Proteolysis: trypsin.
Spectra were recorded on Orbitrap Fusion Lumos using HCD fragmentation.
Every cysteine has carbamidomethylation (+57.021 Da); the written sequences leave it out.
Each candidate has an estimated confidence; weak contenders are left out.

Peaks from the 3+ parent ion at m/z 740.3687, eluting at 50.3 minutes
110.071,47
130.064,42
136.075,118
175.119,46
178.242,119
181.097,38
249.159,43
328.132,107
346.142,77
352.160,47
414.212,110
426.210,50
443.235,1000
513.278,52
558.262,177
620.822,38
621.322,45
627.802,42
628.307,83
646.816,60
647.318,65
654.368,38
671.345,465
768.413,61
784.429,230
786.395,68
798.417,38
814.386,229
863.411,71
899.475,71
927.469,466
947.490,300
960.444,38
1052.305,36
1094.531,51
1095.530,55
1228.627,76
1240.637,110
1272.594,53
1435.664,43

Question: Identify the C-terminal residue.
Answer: Residue: arginine (R).

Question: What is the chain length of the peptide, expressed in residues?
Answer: The peptide is 18 residues long.

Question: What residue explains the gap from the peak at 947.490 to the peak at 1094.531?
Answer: The difference is 147.041, which corresponds to methionine (M) with oxidation, residue mass 147.035.

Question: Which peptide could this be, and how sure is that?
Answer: LYHVDWIPTM(ox)YLIDPNGR (very high)

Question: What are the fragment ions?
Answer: {"175.119": "y(1)", "443.235": "y(4)", "558.262": "y(5)", "671.345": "y(6)", "784.429": "y(7)", "947.490": "y(8)", "1094.531": "y(9)", "646.816": "y(11)(2+)", "414.212": "b(3)", "513.278": "b(4)", "628.307": "b(5)", "814.386": "b(6)", "927.469": "b(7)", "1272.594": "b(10)", "1435.664": "b(11)", "426.210": "y(4)-NH3", "1228.627": "y(11)-CH4SO", "627.802": "b(10)-H2O(2+)", "249.159": "a(2)", "786.395": "a(6)", "899.475": "a(7)", "328.132": "int PTM(ox)-H2O", "346.142": "int PTM(ox)", "352.160": "int HVD", "110.071": "immonium H", "136.075": "immonium Y", "647.318": "y(11)(2+)+i", "1095.530": "y(9)+i"}

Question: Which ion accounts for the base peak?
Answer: That's y(4) at m/z 443.235, in other words the last 4 residues (PNGR), charge 1+.

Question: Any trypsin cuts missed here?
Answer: Zero missed sites.